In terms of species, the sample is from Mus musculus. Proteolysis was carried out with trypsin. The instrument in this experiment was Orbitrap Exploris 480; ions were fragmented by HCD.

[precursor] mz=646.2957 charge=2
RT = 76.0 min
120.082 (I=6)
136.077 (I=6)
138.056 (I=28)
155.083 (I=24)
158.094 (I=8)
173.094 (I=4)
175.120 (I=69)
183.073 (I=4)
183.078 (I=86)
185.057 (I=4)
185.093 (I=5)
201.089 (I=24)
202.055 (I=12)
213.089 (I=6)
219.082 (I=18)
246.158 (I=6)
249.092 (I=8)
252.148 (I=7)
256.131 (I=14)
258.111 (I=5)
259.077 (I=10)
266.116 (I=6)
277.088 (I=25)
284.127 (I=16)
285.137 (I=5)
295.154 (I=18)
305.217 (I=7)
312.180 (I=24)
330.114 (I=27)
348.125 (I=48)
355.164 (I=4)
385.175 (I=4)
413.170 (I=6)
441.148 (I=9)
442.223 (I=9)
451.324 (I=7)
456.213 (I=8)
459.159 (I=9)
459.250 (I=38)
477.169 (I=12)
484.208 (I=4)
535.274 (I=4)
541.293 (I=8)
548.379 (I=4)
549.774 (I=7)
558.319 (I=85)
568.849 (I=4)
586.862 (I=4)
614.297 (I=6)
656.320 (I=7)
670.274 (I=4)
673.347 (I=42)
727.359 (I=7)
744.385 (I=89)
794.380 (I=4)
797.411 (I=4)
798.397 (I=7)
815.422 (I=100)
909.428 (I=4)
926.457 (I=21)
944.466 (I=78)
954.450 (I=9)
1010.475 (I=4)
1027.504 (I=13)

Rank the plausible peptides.
(ac)-SAM(ox)EAADVFHR
P(correct): 99%

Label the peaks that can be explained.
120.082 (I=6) [imm. F]
136.077 (I=6) [?]
138.056 (I=28) [?]
155.083 (I=24) [?]
158.094 (I=8) [y1-NH3]
173.094 (I=4) [a2]
175.120 (I=69) [y1]
183.073 (I=4) [?]
183.078 (I=86) [b2-H2O]
185.057 (I=4) [?]
185.093 (I=5) [?]
201.089 (I=24) [b2]
202.055 (I=12) [?]
213.089 (I=6) [?]
219.082 (I=18) [int AM(ox)]
246.158 (I=6) [?]
249.092 (I=8) [int M(ox)E-CO]
252.148 (I=7) [?]
256.131 (I=14) [?]
258.111 (I=5) [int AAD]
259.077 (I=10) [int M(ox)E-H2O]
266.116 (I=6) [?]
277.088 (I=25) [int M(ox)E]
284.127 (I=16) [b3-CH4SO]
285.137 (I=5) [int FH]
295.154 (I=18) [y2-NH3]
305.217 (I=7) [?]
312.180 (I=24) [y2]
330.114 (I=27) [b3-H2O]
348.125 (I=48) [b3]
355.164 (I=4) [?]
385.175 (I=4) [?]
413.170 (I=6) [b4-CH4SO]
441.148 (I=9) [?]
442.223 (I=9) [y3-NH3]
451.324 (I=7) [?]
456.213 (I=8) [?]
459.159 (I=9) [b4-H2O]
459.250 (I=38) [y3]
477.169 (I=12) [b4]
484.208 (I=4) [b5-CH4SO]
535.274 (I=4) [?]
541.293 (I=8) [y4-NH3]
548.379 (I=4) [?]
549.774 (I=7) [?]
558.319 (I=85) [y4]
568.849 (I=4) [?]
586.862 (I=4) [?]
614.297 (I=6) [precursor-CH4SO++]
656.320 (I=7) [y5-NH3]
670.274 (I=4) [b7-CH4SO]
673.347 (I=42) [y5]
727.359 (I=7) [y6-NH3]
744.385 (I=89) [y6]
794.380 (I=4) [?]
797.411 (I=4) [y7-H2O]
798.397 (I=7) [y7-NH3]
815.422 (I=100) [y7]
909.428 (I=4) [?]
926.457 (I=21) [y8-H2O]
944.466 (I=78) [y8]
954.450 (I=9) [?]
1010.475 (I=4) [?]
1027.504 (I=13) [y9-CH4SO]

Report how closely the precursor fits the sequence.
We calculate m/z 646.2904, so the error is +8.2 ppm.

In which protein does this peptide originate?
Serine/threonine-protein phosphatase CPPED1 (Cpped1, Q8BFS6), residues 2 to 12.

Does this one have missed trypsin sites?
None.

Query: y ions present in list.
y1, y2, y3, y4, y5, y6, y7 and y8.